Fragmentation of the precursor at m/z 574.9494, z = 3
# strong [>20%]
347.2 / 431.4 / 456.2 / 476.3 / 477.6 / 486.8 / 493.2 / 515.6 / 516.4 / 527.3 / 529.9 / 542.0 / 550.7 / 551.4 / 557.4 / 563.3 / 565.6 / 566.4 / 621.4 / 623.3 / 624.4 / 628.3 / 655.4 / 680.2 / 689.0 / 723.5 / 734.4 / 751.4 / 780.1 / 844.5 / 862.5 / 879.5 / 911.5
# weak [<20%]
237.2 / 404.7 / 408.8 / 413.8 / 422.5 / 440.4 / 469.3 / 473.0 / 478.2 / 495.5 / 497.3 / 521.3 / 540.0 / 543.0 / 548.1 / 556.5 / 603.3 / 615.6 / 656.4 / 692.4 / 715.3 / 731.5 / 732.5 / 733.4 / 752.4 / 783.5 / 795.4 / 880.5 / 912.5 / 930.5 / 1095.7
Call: M[Oxidation]KQLE[Dehydrated]SEQQFESLK, probability 0.75; alternatively M[Oxidation]KQLESE[Dehydrated]QQFESLK, probability 0.05
Matched peaks, taking the likeliest candidate: y3 = 347.2 | y4 = 476.3 | y5 = 623.3 | y6 = 751.4 | y7 = 879.5 | y7 2+ = 440.4 | y9 = 1095.7 | b5 = 628.3 | b6 = 715.3 | b7 = 844.5 | b8 2+ = 486.8 | b9 2+ = 550.7 | b11 2+ = 689.0 | b12 2+ = 732.5 | y6-NH3 = 734.4 | y7-NH3 = 862.5 | b7-H2O 2+ = 413.8 | b12-H2O 2+ = 723.5 | y6 iso1 = 752.4 | y7 iso1 = 880.5

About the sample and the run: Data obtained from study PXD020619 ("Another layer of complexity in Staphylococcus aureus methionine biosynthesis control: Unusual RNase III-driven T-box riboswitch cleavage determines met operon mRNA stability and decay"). The sample comes from Staphylococcus aureus subsp. aureus str. Newman. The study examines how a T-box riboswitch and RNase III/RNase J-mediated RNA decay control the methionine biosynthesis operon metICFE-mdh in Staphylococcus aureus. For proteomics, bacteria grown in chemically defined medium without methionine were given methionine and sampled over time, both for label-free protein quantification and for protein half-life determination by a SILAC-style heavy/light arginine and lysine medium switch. Recorded for this sample: strain: Newman; material: cells; medium: chemically defined medium without methionine; treatment: methionine addition after methionine deprivation; dose: 10 mM methionine; time: 60 min after methionine addition; method: Orbitrap Elite, label-free. Digestion was done with trypsin. Fragmentation by CID. MS2 resolution: low (0.5 m/z tolerance).